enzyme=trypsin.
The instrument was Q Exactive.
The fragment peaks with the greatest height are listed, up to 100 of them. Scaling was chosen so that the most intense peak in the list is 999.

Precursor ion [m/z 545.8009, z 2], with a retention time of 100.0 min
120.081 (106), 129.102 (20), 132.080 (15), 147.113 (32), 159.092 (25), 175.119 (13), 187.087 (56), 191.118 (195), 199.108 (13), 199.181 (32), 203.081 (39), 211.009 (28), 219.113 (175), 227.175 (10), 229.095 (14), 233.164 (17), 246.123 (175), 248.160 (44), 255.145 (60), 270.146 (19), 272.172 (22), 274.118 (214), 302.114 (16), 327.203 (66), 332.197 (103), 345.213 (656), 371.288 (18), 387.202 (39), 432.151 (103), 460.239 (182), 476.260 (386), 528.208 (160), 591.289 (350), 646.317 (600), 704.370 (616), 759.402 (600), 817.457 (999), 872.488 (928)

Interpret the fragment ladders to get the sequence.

For the precursor at m/z 545.8009 in charge state 2+, the neutral mass is 1089.587 Da.

y series read C-terminus first; origin at water plus a proton (19.018):
y1 147.113: +128.095 = K
y2 248.160: +101.047 = T
y3 345.213: +97.053 = P
y4 460.239: +115.026 = D
y5 646.317: +186.078 = W
y6 759.402: +113.085 = L/I
y7 872.488: +113.086 = L/I
From the final y ion to the whole peptide (MH+): 218.11 = a gap, perhaps A + F

For the b series, read from the N-terminus and start from a proton (1.007):
b2 219.113: +218.106 = a gap, perhaps A + F
b3 332.197: +113.084 = L/I

Sequence with mass gaps: {218.106}LLWDPTK. L is written for L/I.

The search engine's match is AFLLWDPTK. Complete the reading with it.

Gap 218.106 -> AF (218.106)
The peptide's calculated mass is 1089.586 Da.

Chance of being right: 99%
Annotation: 872.488 y7 | 345.213 y3 | 646.317 y5 | 759.402 y6 | 274.118 int WD-28 | 191.118 a2 | 460.239 y4 | 219.113 b2 | 120.081 imm F | 332.197 b3 | 327.203 y3-18 | 248.160 y2 | 147.113 y1 | 199.181 int LL-28 | 159.092 imm W | 129.102 y1-18 | 302.114 int WD | 199.108 int PT | 227.175 int LL